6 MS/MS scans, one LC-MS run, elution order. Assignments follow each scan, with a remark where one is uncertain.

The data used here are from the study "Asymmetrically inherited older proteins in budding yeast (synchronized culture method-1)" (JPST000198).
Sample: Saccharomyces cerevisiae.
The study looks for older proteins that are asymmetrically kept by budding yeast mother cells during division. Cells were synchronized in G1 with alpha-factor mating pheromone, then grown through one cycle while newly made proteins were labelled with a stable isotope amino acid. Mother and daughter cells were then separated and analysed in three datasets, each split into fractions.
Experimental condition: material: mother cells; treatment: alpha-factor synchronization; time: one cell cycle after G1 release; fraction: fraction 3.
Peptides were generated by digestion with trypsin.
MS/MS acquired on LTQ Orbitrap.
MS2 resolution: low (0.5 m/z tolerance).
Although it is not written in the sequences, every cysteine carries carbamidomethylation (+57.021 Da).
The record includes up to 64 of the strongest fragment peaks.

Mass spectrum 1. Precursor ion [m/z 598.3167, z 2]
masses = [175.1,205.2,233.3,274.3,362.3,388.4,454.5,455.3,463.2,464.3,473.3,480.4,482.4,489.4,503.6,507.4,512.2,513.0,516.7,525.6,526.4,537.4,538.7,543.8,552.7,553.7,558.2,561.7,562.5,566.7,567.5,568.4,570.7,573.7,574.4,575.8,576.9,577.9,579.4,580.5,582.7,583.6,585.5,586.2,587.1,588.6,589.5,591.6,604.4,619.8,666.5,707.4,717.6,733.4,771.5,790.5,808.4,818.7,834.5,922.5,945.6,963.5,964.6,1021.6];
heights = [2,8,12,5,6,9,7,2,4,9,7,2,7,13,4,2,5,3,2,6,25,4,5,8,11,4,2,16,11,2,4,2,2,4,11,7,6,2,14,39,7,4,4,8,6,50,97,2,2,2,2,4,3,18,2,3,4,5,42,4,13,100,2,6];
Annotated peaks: none made
Possible identities: unknown

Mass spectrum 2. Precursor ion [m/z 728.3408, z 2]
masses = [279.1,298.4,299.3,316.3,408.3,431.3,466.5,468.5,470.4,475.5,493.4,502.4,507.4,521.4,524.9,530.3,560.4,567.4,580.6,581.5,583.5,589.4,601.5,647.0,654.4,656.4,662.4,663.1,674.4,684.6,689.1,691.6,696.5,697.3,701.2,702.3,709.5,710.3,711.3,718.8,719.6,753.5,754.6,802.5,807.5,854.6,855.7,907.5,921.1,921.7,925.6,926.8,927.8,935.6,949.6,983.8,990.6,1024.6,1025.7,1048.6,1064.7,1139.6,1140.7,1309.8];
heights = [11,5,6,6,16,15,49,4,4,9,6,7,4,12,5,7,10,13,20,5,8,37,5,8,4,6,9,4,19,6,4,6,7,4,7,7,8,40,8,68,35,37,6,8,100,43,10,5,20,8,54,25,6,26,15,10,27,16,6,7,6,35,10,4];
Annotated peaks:
279.1	b2
408.3	b3
466.5	y4
468.5	y8^2
493.4	a4
521.4	b4
524.9	y9^2
580.6	y10-H2O^2
589.4	y10^2
647.0	y11^2
710.3	y6
711.3	y6 13C
807.5	y7
935.6	y8
990.6	b8
1048.6	y9
Possible identities: {"YDEIKPEDFGSR": 0.99}
Formula: C64H94N16O23 | Mass error: -0.5 ppm | Order taken from the database: E7-D8, F9-R12

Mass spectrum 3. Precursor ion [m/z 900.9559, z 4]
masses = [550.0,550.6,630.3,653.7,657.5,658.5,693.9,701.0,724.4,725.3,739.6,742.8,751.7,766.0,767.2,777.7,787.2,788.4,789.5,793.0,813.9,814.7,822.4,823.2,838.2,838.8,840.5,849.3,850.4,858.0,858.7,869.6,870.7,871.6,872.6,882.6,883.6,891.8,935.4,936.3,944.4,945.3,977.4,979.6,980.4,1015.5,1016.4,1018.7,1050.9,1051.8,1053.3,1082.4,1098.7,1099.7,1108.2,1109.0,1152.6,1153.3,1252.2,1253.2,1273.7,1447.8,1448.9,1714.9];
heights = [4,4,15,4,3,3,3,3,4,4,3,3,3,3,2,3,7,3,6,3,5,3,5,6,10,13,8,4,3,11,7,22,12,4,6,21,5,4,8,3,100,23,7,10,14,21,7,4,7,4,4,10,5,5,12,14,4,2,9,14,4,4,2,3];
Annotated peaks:
550.0	y11^2
693.9	b12^2
724.4	y14^2
822.4	b15^2
838.2	y16^2
858.0	b16^2
869.6	y9
870.7	y9 13C
935.4	y18-H2O^2 or y18-NH3^2
944.4	y18^2
979.6	y19^2 or y10-H2O
1015.5	y20^2 or y29^3
1098.7	y11
1108.2	y22^2
1252.2	b23^2
1273.7	b11
1447.8	y14
1448.9	y14 13C
1714.9	b16
Possible identities: {"DELSLDDQDKNIDAAAPDVKPHDTKPIGEAAAIK": 0.90}
Formula: C154H250N42O57 | Mass error: -0.3 ppm | Order taken from the database: D1-N11, D13-A15, P17-D18, V19-K20, P21-D23, T24-K25, P26-K34

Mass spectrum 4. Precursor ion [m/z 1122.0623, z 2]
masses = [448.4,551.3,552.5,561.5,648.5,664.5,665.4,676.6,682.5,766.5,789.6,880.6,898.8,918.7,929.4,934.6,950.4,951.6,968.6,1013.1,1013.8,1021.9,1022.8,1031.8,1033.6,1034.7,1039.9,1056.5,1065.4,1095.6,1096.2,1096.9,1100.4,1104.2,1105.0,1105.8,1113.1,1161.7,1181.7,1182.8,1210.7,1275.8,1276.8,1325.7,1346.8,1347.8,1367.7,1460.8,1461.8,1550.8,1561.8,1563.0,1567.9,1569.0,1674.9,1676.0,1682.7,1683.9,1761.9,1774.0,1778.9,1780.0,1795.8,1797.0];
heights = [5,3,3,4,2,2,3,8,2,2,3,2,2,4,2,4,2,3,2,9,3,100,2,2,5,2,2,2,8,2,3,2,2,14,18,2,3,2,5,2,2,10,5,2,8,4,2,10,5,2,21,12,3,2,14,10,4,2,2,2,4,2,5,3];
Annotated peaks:
448.4	y4
551.3	b6-H2O
552.5	b6-NH3
561.5	y5
664.5	b7-H2O
665.4	b7-NH3
676.6	y6
682.5	b7
789.6	y7
918.7	y8
951.6	b10-NH3
968.6	b10
1021.9	y19^2
1033.6	y9
1034.7	y9 13C
1065.4	y20^2 or b11-NH3
1113.1	precursor-H2O^2
1210.7	b12
1275.8	y11
1276.8	y11 13C
1325.7	b13
1346.8	y12
1347.8	y12 13C
1460.8	y13
1461.8	y13 13C
1550.8	b15-NH3
1561.8	y14
1563.0	y14 13C
1567.9	b15
1569.0	b15 13C
1674.9	y15
1676.0	y15 13C
1682.7	b16
1778.9	b17-NH3
1780.0	b17-NH3 13C
1795.8	b17
1797.0	b17 13C
Possible identities: {"NSPGNVITNANQDEIDISTLK": 0.99}
Formula: C93H155N27O37 | Mass error: +1.0 ppm | Order taken from the database: N1-S2, P3-V6, N11-Q12, S18-K21

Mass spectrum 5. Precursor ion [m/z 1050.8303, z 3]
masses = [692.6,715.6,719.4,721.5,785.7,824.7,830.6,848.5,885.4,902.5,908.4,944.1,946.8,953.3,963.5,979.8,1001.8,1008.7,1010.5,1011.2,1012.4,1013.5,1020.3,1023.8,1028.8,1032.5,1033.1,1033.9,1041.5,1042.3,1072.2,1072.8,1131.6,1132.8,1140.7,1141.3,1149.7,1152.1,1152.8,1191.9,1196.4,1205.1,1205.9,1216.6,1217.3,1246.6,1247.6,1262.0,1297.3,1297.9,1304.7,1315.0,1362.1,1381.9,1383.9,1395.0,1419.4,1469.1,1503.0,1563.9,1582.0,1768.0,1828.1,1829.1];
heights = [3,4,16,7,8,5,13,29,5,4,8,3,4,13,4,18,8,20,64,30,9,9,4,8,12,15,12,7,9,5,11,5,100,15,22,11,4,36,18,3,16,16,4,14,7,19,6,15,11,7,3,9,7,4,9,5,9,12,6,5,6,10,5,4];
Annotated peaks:
692.6	y12^2
719.4	y6
785.7	y13^2
830.6	y7-H2O
848.5	y7
885.4	y15^2
908.4	y23^3
944.1	b16-H2O^2
953.3	b16^2
963.5	y8
979.8	y25^3
1008.7	b9
1010.5	b17^2
1013.5	y26^3
1023.8	y17^2
1072.2	y18^2
1131.6	y10
1132.8	y10 13C
1140.7	y19^2
1152.1	b20^2
1205.1	y20^2
1216.6	b21^2
1246.6	y11
1247.6	y11 13C
1262.0	y21^2
1297.3	y22^2
1315.0	b23^2
1362.1	y23^2
1381.9	b12
1383.9	y12
1395.0	b24^2
1419.4	y24^2
1469.1	y25^2
1503.0	b26^2
1563.9	b14-H2O
1582.0	b14
1768.0	b15
Possible identities: {"ITVDEALEHPYLSIWHDPADEPVCSEK": 0.99}
Formula: C140H208N34O47S | Mass error: +1.2 ppm | Order taken from the database: Y11-L12, S13-I14, P18-A19, P22-V23, S25-E26

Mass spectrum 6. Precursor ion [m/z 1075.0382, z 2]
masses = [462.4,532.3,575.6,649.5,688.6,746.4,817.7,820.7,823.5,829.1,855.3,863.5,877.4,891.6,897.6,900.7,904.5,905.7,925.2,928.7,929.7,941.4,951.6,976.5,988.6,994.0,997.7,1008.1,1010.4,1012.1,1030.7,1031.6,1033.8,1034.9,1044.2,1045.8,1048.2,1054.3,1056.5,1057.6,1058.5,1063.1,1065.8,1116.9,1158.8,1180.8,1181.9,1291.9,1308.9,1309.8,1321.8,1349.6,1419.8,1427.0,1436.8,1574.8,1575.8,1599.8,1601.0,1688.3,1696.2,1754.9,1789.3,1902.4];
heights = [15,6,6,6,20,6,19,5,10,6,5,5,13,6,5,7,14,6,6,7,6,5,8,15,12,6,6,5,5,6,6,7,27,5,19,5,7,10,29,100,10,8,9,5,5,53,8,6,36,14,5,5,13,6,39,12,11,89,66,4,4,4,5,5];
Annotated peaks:
462.4	y4
532.3	b5-H2O
575.6	y5
688.6	y6
817.7	y7
823.5	b7-H2O
900.7	y15^2
904.5	y8
951.6	b8-H2O
1033.8	y9
1034.9	y9 13C
1180.8	y10
1181.9	y10 13C
1291.9	y11-NH3
1308.9	y11
1309.8	y11 13C
1419.8	y12-NH3
1436.8	y12
1574.8	b13
1575.8	b13 13C
1599.8	y13
1601.0	y13 13C
Possible identities: {"FSDSIYQQFESEILTLTK": 0.99}
Formula: C98H149N21O33 | Mass error: -0.4 ppm | Order taken from the database: F1-D3, S4-I5, T15-K18